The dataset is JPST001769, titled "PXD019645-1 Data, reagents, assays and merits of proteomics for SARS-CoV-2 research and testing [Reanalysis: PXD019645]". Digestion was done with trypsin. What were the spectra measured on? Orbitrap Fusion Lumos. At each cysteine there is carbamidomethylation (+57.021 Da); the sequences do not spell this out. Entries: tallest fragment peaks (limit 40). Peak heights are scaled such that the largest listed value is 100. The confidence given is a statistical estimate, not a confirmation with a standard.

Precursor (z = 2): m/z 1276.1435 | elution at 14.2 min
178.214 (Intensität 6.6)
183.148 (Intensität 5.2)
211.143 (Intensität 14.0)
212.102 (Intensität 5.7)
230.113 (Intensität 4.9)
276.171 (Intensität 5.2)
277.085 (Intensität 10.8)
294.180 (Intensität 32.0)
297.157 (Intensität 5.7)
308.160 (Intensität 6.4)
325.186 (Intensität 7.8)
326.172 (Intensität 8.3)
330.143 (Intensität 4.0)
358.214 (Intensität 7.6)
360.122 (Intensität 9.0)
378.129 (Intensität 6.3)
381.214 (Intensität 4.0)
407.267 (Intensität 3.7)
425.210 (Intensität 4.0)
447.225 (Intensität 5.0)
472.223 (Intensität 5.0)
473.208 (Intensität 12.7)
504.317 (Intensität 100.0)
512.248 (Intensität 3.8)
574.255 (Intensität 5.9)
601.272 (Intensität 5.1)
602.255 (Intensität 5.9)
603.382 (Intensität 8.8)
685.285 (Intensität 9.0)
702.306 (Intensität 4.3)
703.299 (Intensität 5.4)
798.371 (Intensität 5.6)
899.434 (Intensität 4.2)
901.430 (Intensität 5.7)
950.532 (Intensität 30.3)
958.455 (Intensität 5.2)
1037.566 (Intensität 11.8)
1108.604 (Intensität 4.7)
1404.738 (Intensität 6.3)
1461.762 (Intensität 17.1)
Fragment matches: 294.180 is y_2 +FK, 407.267 is y_3 +L, 504.317 is y_4 +P, 603.382 is y_5 +V, 950.532 is y_8 +PSY, 1037.566 is y_9 +S, 1108.604 is y_10 +A, 1404.738 is y_13 +PAQ, 1461.762 is y_14 +G, 230.113 is b_2 +QT, 276.171 is y_2-H2O, 212.102 is b_2-H2O, 325.186 is b_3-H2O, 326.172 is b_3-NH3, 472.223 is b_4-H2O, 473.208 is b_4-NH3, 601.272 is b_5-H2O, 602.255 is b_5-NH3, 702.306 is b_6-H2O, 703.299 is b_6-NH3, 183.148 is internal-PL-CO, 211.143 is internal-PL, 277.085 is internal-M(+15.99)E, 297.157 is internal-PAQ, 358.214 is internal-PLF, 360.122 is internal-M(+15.99)ET-H2O, 378.129 is internal-M(+15.99)ET, 447.225 is internal-PSYV
Top hit: QTIM(+15.99)ETLEQGPAQASPSYVPLFK
Assignment confidence: 90%
Mods: oxidation on M4
Mass error: +1.9 ppm
Matched intensity: 84%
Bond coverage: 10 of 22
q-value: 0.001
Residues the ladder does not order: Q1-T2, I3-Q9, P11-Q13, P16-Y18, F22-K23